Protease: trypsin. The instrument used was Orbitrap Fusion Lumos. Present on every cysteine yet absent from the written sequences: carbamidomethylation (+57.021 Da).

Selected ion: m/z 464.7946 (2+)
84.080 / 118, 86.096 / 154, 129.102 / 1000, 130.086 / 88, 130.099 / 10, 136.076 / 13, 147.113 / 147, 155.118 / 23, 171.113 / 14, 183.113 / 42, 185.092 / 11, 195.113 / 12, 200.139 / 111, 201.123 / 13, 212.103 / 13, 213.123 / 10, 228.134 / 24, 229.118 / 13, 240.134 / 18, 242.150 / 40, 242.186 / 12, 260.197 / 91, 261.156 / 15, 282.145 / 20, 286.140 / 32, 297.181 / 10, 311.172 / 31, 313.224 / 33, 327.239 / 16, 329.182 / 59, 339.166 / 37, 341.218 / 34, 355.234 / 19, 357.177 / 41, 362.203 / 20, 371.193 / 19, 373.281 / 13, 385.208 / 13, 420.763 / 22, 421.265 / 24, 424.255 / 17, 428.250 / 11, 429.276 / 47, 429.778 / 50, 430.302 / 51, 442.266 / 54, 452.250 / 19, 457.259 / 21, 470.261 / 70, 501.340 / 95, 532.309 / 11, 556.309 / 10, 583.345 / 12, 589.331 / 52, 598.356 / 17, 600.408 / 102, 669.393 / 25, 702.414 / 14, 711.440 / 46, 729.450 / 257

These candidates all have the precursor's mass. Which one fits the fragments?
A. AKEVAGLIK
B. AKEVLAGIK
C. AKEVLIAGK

AKEVAGLIK, choice A. Matched ions (b and y): 13 for A, 10 for B and 8 for C.

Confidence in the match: almost certain
Ions assigned:
y1-H2O: 129.10
y7: 729.45
immonium L/I: 86.10
y1: 147.11
immonium K-NH3: 84.08
b2: 200.14
y6: 600.41
y5: 501.34
y2: 260.20
y1-NH3: 130.09
b3: 329.18
y4: 430.30
y8^2 M+1: 429.78
y8^2: 429.28
y7-H2O: 711.44
b2-NH3: 183.11
internal EVAG: 357.18
internal AGL: 242.15
internal VAGL: 341.22
b3-H2O: 311.17
b7: 669.39
internal VAG: 228.13
y8-NH3^2: 420.76
internal AGLI: 355.23
internal VA: 171.11
internal EV-CO: 201.12
internal EV: 229.12
y3: 373.28
y2-H2O: 242.19
b4: 428.25
b6: 556.31